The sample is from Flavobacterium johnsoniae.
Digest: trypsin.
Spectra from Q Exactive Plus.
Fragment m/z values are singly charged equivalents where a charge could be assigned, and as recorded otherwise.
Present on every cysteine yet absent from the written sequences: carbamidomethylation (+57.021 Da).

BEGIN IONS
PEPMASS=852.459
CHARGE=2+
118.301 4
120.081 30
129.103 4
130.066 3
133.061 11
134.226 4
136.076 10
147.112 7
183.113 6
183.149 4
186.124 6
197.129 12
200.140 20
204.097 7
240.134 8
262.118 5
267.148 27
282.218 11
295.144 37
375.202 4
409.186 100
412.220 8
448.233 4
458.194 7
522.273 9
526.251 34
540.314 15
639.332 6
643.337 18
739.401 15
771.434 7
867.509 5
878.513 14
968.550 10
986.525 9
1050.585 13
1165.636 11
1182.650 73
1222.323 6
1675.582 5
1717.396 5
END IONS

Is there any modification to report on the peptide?
No.

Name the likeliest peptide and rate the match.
{"FFNLPVSQKPIQTAN": 0.99}

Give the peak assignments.
133.061 y1 | 204.097 y2 | 643.337 y6 | 771.434 y7 | 986.525 y9 | 1182.650 y11 | 295.144 b2 | 409.186 b3 | 522.273 b4 | 267.148 a2 | 197.129 int PV | 262.118 int FN | 375.202 int FNL | 412.220 int PVSQ | 540.314 int PVSQK | 120.081 F immonium

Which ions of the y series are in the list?
y1, y2, y6, y7, y9 and y11.

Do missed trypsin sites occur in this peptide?
The peptide contains none.

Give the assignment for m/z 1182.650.
That peak, m/z 1182.650, is y11: the last 11 residues (PVSQKPIQTAN), charge 1+.

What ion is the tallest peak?
Assignment for m/z 409.186: b3, i.e. the first 3 residues (FFN), charge 1+.